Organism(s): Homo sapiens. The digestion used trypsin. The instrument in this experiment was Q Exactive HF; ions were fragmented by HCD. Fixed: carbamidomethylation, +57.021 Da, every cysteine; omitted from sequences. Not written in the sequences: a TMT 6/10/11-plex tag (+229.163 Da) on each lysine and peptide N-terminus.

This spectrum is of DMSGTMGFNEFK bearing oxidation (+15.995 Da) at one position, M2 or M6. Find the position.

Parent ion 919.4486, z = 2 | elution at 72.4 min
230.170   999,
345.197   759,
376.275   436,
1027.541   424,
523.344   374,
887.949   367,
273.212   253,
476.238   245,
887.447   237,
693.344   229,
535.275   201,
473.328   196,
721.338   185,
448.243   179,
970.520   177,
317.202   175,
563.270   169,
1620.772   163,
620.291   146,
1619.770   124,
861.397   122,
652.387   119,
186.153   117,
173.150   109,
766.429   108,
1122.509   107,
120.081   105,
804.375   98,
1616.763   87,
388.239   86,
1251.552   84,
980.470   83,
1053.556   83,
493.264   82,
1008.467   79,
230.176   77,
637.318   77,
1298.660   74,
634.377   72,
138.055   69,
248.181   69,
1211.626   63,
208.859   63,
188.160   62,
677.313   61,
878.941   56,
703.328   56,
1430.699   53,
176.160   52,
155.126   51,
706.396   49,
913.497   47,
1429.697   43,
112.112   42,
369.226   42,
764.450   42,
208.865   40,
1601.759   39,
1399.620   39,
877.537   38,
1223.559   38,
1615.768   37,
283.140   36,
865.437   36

On the basis of b2 at 476.238, b3 at 563.270 and b5 at 721.338, the site that fits is M6, not M2. The site is M6, that is, DMSGTM(ox)GFNEFK.

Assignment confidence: 0.99
Matched peaks:
120.081  imm F
230.170  whole tag
317.202  a1
345.197  b1
376.275  y1
448.243  a2
476.238  b2
523.344  y2
535.275  a3
563.270  b3
620.291  b4
634.377  y3-H2O
652.387  y3
693.344  a5
703.328  b5-H2O
721.338  b5
766.429  y4
804.375  b6-CH4SO
861.397  b7-CH4SO
887.447  precursor-CH4SO++
887.949  precursor-CH4SO++ iso1
913.497  y5
970.520  y6
1008.467  b8-CH4SO
1053.556  y7-CH4SO
1122.509  b9-CH4SO
1211.626  y9-CH4SO
1251.552  b10-CH4SO
1298.660  y10-CH4SO
1429.697  y11-CH4SO
1430.699  y11-CH4SO iso1